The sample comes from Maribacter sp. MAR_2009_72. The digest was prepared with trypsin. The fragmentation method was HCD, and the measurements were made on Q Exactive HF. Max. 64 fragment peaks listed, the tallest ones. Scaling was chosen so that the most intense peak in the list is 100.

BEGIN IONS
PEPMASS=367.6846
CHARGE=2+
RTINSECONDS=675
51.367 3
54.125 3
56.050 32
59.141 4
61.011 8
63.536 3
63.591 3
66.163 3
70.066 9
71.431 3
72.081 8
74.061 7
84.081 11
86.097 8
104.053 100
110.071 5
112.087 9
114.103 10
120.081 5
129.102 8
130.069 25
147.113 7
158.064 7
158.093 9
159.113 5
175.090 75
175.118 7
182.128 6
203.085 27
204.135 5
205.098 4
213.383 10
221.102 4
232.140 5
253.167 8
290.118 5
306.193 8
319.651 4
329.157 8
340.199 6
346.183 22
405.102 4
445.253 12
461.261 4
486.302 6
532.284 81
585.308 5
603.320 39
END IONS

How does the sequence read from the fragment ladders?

The precursor at m/z 367.6846 with charge 2+ has a neutral mass of 733.355 Da.

y series from the C-terminal end, starting value H2O + H+ (19.018):
y1 175.118: +156.100 = R
y2 232.140: +57.022 = G
y3 346.183: +114.043 = N
y4 445.253: +99.070 = V
y5 532.284: +87.031 = S
y6 603.320: +71.036 = A
From the last y ion up to MH+: 131.04 = M

b ladder, starting at 1.007 for a proton, read from the N-terminus:
b2 203.085: +202.078 = maybe A + M, or C + V, or D + S, or T + T; order not shown
b3 290.118: +87.033 = S

The match is MASVNGR (calculated mass 733.354 Da).

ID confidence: 99%
Matched peaks:
m/z 175.118: y1
m/z 232.140: y2
m/z 346.183: y3
m/z 445.253: y4
m/z 532.284: y5
m/z 603.320: y6
m/z 203.085: b2
m/z 290.118: b3
m/z 158.093: y1-17
m/z 329.157: y3-17
m/z 585.308: y6-18
m/z 175.090: a2
m/z 72.081: imm V
m/z 104.053: imm M
m/z 112.087: imm R-17